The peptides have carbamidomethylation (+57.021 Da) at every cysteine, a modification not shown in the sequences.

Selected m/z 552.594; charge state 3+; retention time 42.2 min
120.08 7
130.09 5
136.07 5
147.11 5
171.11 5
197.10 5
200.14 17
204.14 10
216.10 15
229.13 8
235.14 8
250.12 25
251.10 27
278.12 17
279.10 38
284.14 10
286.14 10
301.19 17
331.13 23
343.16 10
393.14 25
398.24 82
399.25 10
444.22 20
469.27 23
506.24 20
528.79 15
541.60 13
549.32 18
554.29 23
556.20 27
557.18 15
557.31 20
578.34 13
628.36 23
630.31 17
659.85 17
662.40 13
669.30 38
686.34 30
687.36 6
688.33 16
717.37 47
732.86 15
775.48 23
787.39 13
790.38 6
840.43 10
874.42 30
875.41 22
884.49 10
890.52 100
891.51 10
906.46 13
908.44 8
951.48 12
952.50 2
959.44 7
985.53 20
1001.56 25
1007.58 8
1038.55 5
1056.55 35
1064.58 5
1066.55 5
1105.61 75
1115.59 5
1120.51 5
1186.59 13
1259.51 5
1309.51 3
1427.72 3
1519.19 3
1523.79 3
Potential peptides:
1. NYDYILSTGCAPPGK [99%]
Mods: only the fixed ones | Chemical formula: C73H110N18O24S | Theoretical neutral mass: 1654.7661 Da | Bond coverage: 11 of 14 | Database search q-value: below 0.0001 | Residues whose order the peaks leave open: N1-D3, G9-C10
Explained peaks: y4 = 398.24, b5 = 669.30, y7 = 686.34, y9 = 874.42, b4 = 556.20, b3 = 393.14, a2 = 250.12, y5 = 469.27, y3 = 301.19, y8 = 787.39, y2 = 204.14, y5(2+) = 235.14, y1-NH3 = 130.09, y1 = 147.11

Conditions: The sample was digested using trypsin.